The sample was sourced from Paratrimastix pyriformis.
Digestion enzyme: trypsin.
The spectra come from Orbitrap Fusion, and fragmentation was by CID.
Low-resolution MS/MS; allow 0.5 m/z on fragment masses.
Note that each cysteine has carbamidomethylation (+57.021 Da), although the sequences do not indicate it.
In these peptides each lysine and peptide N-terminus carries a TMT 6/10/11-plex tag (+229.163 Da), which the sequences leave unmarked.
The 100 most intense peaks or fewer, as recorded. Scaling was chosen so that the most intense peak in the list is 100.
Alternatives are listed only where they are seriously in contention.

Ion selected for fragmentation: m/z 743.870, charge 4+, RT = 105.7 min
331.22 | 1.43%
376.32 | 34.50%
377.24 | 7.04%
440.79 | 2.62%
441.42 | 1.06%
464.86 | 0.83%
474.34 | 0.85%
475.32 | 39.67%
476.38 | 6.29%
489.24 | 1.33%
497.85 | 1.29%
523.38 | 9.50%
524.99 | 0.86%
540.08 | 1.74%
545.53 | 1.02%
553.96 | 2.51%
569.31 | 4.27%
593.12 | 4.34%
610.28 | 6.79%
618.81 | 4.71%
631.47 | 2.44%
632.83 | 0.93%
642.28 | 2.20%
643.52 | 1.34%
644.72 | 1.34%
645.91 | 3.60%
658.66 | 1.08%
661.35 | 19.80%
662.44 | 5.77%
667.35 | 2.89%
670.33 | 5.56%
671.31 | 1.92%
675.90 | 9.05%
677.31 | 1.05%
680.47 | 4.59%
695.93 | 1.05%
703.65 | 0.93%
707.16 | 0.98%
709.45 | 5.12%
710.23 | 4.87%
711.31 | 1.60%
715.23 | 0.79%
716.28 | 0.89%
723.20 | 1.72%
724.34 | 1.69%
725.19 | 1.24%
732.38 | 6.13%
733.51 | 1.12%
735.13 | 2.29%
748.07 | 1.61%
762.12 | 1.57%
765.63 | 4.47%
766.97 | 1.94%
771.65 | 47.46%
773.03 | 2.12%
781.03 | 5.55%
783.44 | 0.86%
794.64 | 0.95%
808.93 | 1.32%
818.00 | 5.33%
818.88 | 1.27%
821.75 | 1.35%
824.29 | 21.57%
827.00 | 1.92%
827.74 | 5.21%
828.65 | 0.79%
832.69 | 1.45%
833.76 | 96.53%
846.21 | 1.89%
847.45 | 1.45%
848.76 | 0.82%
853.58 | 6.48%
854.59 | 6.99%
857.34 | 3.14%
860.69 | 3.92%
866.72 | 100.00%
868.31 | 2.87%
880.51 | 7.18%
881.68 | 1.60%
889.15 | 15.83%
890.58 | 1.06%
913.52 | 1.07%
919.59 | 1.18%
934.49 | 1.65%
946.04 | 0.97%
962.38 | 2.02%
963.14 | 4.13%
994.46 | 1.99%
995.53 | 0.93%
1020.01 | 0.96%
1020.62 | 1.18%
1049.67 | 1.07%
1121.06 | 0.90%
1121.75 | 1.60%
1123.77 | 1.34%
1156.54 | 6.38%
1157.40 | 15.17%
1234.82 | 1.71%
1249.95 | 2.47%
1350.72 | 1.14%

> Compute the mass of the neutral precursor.
Taking the proton mass 1.00728 off the m/z and then multiplying by 4 gives 2971.451 Da.

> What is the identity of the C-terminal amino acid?
Lysine (K)

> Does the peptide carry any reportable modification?
Negative.

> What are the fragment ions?
376.32 -> y1 +K | 475.32 -> y2 +V | 661.35 -> y3 +W | 732.38 -> y4 +A | 553.96 -> b7^2 | 610.28 -> b8^2 +I | 645.91 -> b9^2 +A | 818.00 -> b12^2 +QSE | 853.58 -> b13^2 +A | 889.15 -> b14^2 +A | 962.38 -> b15^2 +F | 1156.54 -> b19^2 | 771.65 -> b19^3 | 866.72 -> b21^3 +WV | 833.76 -> y20^3 or b20^3 | 476.38 -> y2 iso1 | 662.44 -> y3 iso1 | 733.51 -> y4 iso1

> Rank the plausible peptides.
FPHHDNEIAQSEAAFDSDAWVK
ID confidence: very strong, 99%

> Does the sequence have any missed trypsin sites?
None present.

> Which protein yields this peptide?
cysteine--tRNA ligase (PAPYR_3991, A0ABQ8UL42), residues 259 to 280.